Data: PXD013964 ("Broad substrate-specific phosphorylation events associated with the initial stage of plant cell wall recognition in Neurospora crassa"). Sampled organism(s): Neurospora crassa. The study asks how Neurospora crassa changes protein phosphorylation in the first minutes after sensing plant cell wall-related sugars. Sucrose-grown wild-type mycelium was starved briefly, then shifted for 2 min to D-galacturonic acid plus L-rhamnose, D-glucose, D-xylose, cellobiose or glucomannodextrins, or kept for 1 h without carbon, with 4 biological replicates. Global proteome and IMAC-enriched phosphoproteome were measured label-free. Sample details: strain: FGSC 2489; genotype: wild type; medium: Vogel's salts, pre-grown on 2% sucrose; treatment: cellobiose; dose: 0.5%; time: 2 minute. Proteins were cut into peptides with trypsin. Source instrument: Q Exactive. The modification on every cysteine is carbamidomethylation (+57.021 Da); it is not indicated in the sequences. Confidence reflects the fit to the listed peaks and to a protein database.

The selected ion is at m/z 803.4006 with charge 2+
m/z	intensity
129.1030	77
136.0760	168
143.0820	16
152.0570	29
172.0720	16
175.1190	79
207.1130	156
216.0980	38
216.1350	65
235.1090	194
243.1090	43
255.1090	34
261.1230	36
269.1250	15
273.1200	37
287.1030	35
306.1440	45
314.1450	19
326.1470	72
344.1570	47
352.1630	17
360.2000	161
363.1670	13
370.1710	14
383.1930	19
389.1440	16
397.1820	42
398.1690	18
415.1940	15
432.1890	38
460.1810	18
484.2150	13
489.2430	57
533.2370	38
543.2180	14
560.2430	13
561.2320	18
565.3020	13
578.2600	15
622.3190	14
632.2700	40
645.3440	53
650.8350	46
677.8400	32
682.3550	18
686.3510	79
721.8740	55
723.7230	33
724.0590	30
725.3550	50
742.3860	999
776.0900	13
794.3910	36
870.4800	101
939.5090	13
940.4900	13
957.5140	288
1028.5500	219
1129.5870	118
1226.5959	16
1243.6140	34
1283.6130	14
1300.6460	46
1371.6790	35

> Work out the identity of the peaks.
175.1190,y(1)
360.2000,y(3)
489.2430,y(4)
742.3860,y(7)
870.4800,y(8)
957.5140,y(9)
1028.5500,y(10)
1129.5870,y(11)
565.3020,y(11)++
622.3190,y(12)++
1300.6460,y(13)
650.8350,y(13)++
686.3510,y(14)++
721.8740,y(15)++
235.1090,b(2)
306.1440,b(3)
363.1670,b(4)
578.2600,b(6)
725.3550,y(7)-NH3
939.5090,y(9)-H2O
940.4900,y(9)-NH3
677.8400,y(14)-NH3++
460.1810,b(5)-NH3
560.2430,b(6)-H2O
561.2320,b(6)-NH3
632.2700,b(7)-NH3
207.1130,a(2)
794.3910,precursor-H2O++
143.0820,internal AA
172.0720,internal GN
216.0980,internal NT
216.1350,internal SK
243.1090,internal AGN
255.1090,internal GNT-H2O
273.1200,internal GNT
314.1450,internal AAGN
344.1570,internal AGNT
383.1930,internal PGVE
136.0760,immonium Y

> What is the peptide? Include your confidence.
1. YAAGNTASKPGVEGQR (prob. 0.99)

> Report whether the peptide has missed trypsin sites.
No missed cleavages.

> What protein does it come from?
Multiprotein-bridging factor 1 (mbf-1, Q871W6), residues 49 to 64.

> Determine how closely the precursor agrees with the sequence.
Expected m/z 803.4026; deviation -2.5 ppm.

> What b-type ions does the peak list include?
b2, b3, b4 and b6.